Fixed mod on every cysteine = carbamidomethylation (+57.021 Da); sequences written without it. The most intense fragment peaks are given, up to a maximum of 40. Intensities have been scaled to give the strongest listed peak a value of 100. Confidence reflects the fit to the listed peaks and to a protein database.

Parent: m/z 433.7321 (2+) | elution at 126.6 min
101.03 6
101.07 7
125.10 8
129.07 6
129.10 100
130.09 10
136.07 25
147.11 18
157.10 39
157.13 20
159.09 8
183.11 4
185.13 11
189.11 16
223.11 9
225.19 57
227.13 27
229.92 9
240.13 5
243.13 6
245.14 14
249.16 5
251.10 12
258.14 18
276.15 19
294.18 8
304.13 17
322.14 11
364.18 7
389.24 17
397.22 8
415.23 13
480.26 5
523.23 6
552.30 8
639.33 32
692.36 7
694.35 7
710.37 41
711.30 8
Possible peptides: {"[+43.0058]-LASYLEK": "probable, 90%"}
Modifications: carbamylation on the N-terminus | Molecular formula: C39H63N9O13 | Error: -5.6 ppm | Explained intensity: 61% | Bond coverage: 6 of 6 | Stretches of unproven order: none
Peak annotations: 129.10 is a1, 130.09 is y1-NH3, 136.07 is imm(Y), 147.11 is y1, 157.10 is b1, 223.11 is int. SY-CO, 243.13 is int. LE, 251.10 is int. SY, 258.14 is y2-H2O, 276.15 is y2, 304.13 is int. ASY-H2O, 322.14 is int. ASY, 364.18 is int. SYL, 389.24 is y3, 552.30 is y4, 639.33 is y5, 692.36 is y6-H2O, 710.37 is y6

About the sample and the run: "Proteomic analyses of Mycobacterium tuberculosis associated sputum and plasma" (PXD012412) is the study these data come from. Species in the dataset: Mycobacterium tuberculosis and Homo sapiens. Sample details: extract: FASP tryptic digest. Protease for the digest: trypsin. The mass spectrometer used was Q Exactive, with HCD as the fragmentation method.